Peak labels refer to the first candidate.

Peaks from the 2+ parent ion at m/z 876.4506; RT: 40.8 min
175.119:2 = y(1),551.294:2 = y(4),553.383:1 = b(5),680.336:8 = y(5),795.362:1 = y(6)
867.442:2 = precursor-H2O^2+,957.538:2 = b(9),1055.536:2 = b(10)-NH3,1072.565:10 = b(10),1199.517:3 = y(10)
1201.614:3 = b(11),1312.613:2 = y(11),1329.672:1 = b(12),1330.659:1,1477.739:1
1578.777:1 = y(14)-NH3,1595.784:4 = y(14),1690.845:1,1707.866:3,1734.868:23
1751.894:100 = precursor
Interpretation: RGIIISSTEDEQFTR
ID confidence: possible
Alternative assignments: RGIILSSTEDEQFTR (possible)
These differ only by I and L, which have the same mass.

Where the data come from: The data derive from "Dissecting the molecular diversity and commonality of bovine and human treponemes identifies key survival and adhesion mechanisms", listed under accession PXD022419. Sample details: organism: Treponema phagedenis; material: cell pellet. The digestion used trypsin. Instrument | Q Exactive.